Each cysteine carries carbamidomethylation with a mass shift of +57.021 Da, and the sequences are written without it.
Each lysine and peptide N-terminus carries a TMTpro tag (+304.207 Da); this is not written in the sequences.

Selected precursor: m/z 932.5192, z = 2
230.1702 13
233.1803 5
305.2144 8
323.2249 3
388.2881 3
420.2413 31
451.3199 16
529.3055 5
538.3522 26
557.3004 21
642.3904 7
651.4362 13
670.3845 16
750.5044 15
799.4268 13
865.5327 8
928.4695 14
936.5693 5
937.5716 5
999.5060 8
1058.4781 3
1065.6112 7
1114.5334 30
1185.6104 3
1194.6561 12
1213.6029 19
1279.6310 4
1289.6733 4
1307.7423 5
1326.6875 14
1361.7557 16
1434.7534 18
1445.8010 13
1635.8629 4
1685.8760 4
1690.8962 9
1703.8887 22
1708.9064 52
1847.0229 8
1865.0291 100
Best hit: DHIEEADVISK
Estimated probability: 0.99
Theoretical neutral mass: 1863.0235 Da
Matched intensity: 52%
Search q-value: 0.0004
Organism: Python bivittatus
Measured neutral mass: 1863.024 Da
Order not shown by the fragments: none
Peak labels: whole tag at 305.2144; b1 at 420.2413; y1 at 451.3199; a2 at 529.3055; y2 at 538.3522; b2 at 557.3004; a3 at 642.3904; y3 at 651.4362; b3 at 670.3845; y4 at 750.5044; b4 at 799.4268; y5 at 865.5327; b5 at 928.4695; y6 at 936.5693; y6 13C at 937.5716; b6 at 999.5060; y7 at 1065.6112; b7 at 1114.5334; a8 at 1185.6104; y8 at 1194.6561; b8 at 1213.6029; y9 at 1307.7423; b9 at 1326.6875

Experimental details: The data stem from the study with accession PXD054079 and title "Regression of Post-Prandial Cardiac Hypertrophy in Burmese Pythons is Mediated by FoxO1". Sample organism: Python bivittatus. The sample: material: heart ventricle tissue; mixed: pooled feeding timepoints (TMT multiplex). Proteins were subjected to digestion with trypsin. The instrument was Q Exactive HF-X. Charge deconvolution was applied to those fragments whose charge was readable.